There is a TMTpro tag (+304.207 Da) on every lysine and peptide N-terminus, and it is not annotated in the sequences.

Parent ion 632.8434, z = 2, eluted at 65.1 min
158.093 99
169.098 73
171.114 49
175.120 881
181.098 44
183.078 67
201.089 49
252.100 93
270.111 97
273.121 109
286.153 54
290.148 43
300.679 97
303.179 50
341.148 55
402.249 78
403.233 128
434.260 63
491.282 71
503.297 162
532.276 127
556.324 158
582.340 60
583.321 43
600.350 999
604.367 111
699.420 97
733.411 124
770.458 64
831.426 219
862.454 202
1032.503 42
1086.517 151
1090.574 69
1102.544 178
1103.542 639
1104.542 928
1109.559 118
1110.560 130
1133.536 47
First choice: EGIEEIDR
Assignment confidence: firm, 99%
PTMs: only the fixed ones | Formula: C47[13C]7H90N12[15N]2O20 | Bonds covered: 7 of 7 | Protein's organism: Mus musculus | Precursor neutral mass: 1263.672 Da
Explained peaks:
158.093 → y1-NH3
175.120 → y1
273.121 → y2-NH3
290.148 → y2
403.233 → y3
434.260 → b1
491.282 → b2
532.276 → y4
604.367 → b3
733.411 → b4
831.426 → y7
862.454 → b5
1090.574 → b7

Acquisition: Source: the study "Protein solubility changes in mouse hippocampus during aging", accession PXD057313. The material is from Mus musculus. Sample conditions: run type: fraction series; material: hippocampus; fraction: 7. The digestion used trypsin. Setup: Orbitrap Exploris 480, HCD.